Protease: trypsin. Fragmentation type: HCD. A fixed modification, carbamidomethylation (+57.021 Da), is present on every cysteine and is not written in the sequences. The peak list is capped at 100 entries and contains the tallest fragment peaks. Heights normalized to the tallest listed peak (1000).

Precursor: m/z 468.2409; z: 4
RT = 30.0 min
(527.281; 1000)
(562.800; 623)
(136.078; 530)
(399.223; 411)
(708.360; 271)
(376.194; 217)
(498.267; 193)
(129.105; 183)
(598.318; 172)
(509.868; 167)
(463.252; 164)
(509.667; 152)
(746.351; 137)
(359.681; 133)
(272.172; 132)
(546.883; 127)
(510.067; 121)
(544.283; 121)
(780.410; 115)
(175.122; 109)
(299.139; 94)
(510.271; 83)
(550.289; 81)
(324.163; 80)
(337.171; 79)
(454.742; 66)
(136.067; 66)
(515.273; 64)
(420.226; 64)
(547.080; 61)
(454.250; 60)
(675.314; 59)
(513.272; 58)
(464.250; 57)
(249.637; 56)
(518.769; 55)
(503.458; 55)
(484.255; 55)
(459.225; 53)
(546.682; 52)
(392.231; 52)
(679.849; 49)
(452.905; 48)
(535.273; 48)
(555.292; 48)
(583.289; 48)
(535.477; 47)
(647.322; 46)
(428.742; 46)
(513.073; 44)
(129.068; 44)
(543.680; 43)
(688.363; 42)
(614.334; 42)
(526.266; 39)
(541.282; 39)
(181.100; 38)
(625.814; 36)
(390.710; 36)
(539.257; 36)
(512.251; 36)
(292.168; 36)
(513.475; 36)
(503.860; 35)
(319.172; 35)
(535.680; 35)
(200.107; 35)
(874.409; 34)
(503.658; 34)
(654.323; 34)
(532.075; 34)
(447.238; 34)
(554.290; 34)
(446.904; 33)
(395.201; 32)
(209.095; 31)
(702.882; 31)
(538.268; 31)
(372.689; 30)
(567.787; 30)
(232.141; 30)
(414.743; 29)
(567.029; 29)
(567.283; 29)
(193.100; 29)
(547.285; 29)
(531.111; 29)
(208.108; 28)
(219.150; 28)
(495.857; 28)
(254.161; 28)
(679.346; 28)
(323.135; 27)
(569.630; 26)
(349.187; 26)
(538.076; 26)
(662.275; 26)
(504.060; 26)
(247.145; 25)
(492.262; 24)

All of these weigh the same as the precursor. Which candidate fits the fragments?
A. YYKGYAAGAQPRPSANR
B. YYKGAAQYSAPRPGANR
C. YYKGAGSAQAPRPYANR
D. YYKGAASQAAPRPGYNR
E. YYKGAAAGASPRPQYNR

Choose A, YYKGYAAGAQPRPSANR.

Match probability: 99%
Annotation:
* 527.281 = y10^2
* 562.800 = y11^2
* 136.078 = immonium Y
* 399.223 = y7^2
* 708.360 = y14^2
* 598.318 = y12^2
* 463.252 = y8^2
* 746.351 = b6
* 544.283 = y5
* 780.410 = y7-17
* 299.139 = a2
* 454.742 = y8-17^2
* 515.273 = y15^3
* 420.226 = internal-KGYA
* 454.250 = y8-18^2
* 675.314 = b5
* 518.769 = y10-17^2
* 484.255 = a4
* 679.849 = y13^2
* 647.322 = a5
* 390.710 = y7-17^2
* 512.251 = b4
* 292.168 = internal-YK
* 874.409 = b8
* 554.290 = y11-17^2
* 254.161 = internal-PR
* 569.630 = y16^3
* 349.187 = internal-YKG